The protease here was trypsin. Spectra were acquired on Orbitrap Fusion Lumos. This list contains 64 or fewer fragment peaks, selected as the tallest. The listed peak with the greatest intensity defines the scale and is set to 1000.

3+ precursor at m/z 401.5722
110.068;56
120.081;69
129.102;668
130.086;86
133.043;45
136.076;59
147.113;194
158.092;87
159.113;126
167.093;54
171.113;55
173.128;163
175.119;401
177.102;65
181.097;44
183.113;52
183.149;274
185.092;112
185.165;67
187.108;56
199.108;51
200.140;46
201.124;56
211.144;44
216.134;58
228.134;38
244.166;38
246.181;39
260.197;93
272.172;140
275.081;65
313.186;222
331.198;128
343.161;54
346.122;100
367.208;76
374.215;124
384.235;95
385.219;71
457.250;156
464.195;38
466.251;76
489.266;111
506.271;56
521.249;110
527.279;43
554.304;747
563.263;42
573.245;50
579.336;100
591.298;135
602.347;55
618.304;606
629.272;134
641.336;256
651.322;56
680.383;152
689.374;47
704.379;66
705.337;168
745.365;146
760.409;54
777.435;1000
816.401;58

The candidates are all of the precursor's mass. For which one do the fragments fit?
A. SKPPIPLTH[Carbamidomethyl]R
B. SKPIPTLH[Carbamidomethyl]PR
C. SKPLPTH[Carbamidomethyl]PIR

Answer: B, SKPIPTLH[Carbamidomethyl]PR.

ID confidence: 90%
Fragment ions: 158.092 = y1-17 | 175.119 = y1 | 199.108 = b2-17 | 216.134 = b2 | 272.172 = y2 | 313.186 = b3 | 466.251 = y3 | 506.271 = int. PTLH[Carbamidomethyl] | 579.336 = y4 | 680.383 = y5 | 760.409 = y6-17 | 777.435 = y6